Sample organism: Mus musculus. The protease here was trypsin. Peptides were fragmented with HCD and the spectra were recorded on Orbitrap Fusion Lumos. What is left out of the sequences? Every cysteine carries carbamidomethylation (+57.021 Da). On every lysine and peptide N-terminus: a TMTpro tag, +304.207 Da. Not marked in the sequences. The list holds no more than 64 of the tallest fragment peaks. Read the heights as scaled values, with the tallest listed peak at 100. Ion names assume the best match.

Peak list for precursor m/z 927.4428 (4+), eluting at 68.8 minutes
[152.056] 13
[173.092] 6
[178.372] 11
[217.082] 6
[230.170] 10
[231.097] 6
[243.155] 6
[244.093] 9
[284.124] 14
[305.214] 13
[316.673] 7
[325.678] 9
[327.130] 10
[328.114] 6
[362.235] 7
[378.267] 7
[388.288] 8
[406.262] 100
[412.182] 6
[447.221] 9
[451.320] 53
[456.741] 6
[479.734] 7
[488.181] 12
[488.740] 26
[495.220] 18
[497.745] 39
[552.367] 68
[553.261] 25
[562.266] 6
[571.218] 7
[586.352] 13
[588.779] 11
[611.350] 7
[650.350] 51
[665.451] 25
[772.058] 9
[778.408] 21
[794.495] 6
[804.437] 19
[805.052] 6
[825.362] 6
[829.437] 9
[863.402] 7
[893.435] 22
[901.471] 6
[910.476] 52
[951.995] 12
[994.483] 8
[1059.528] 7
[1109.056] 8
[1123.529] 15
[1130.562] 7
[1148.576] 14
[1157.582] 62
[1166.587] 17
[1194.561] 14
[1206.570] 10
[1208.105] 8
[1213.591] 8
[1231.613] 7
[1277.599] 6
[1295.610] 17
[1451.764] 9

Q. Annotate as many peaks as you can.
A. AT internal (173.092); DT internal (217.082); TE internal (231.097); QD internal (244.093); PGE internal (284.124); whole tag (305.214); a1 (378.267); b1 (406.262); PGEQ internal (412.182); y1 (451.320); PM[+15.9949]QD internal (488.181); y2 (552.367); b3-64 (586.352); b3 (650.350); y3 (665.451); b4 (778.408); y4 (794.495); y13(2+) (804.437); b5-64 (829.437); b5 (893.435); y15-18(2+) (901.471); y15(2+) (910.476); y16-98(2+) (951.995); b6 (994.483); b7-64 (1059.528); y19-98(2+) (1109.056); b7 (1123.529); b8-64 (1130.562); y20-98(2+) (1157.582); b8 (1194.561); y20(2+) (1206.570); y21-98(2+) (1208.105); b9-64 (1231.613); b9-18 (1277.599); b9 (1295.610); y12 (1451.764)

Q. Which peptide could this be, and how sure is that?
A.
1) TPM[+15.9949]QDTEATPGEQT[+79.9663]PDRPQSGSGGSELTK | 98%

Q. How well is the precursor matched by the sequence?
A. Computed m/z 927.4404, giving +2.6 ppm error.

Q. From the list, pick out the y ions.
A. y1, y2, y3, y4, y12, y13, y15 and y20.

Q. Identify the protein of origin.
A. Class A basic helix-loop-helix protein 15 (Bhlha15, Q9QYC3), residues 12 to 40.

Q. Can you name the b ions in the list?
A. b1, b3, b4, b5, b6, b7, b8 and b9.